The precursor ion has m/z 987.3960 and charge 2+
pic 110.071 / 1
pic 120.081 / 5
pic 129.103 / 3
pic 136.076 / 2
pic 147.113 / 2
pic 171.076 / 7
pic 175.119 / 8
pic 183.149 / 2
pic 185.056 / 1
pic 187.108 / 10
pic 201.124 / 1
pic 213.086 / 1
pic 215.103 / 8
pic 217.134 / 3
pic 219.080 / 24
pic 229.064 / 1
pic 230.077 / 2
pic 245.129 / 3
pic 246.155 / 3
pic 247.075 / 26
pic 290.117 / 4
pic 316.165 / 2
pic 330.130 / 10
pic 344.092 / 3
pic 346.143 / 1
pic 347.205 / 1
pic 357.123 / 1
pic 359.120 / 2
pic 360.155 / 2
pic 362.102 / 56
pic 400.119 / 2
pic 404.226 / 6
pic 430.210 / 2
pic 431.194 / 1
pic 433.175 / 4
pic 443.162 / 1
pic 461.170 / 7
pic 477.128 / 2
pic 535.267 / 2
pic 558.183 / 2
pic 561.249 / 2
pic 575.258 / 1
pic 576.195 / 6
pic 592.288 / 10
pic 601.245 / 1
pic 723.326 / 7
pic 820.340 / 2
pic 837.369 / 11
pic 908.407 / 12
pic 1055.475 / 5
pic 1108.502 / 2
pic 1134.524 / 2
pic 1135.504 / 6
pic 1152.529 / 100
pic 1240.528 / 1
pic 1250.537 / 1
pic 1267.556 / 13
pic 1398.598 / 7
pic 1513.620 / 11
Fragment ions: 175.119 = y1, 246.155 = y2, 347.205 = y3, 404.226 = y4, 535.267 = y5, 592.288 = y6, 723.326 = y7, 837.369 = y8, 908.407 = y9, 1055.475 = y10, 1152.529 = y11, 1267.556 = y12, 1398.598 = y13, 1513.620 = y14, 247.075 = b2, 362.102 = b3, 461.170 = b4, 576.195 = b5, 575.258 = y6-NH3, 820.340 = y8-NH3, 1134.524 = y11-H2O, 1135.504 = y11-NH3, 1250.537 = y12-NH3, 229.064 = b2-H2O, 344.092 = b3-H2O, 443.162 = b4-H2O, 558.183 = b5-H2O, 219.080 = a2, 433.175 = a4, 187.108 = internal DV-CO, 213.086 = internal DP, 215.103 = internal DV, 217.134 = internal PF-CO, 245.129 = internal PF, 290.117 = internal MGT, 316.165 = internal PFA, 330.130 = internal DVD, 346.143 = internal MDV, 360.155 = internal DPF, 430.210 = internal PFAN, 431.194 = internal DPFA, 561.249 = internal PFANM, 120.081 = F immonium
Best candidate: DMDVDMDPFANMGMGTAR [99%]
Mods: none
Error: -0.7 ppm
Matched intensity: 92%
Backbone bonds with an ion: 16 of 17
Protein: DnaJ protein homolog 1 (LOC118273879, A0A9R0DB93)
Position in protein: 129-146
Observed mass: 1972.777 Da

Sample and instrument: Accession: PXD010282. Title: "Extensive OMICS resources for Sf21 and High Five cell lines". The study covers Spodoptera frugiperda and Trichoplusia ni. Recorded for this sample: strain: Sf21; material: cells; extract: tryptic peptides, high pH reversed-phase prefractionated; method: MaxQuant Andromeda peak list, HCD FTMS. The enzyme used for digestion was trypsin. These are deconvoluted peaks, so an ion of higher charge, the precursor included, can appear at its 1+ m/z.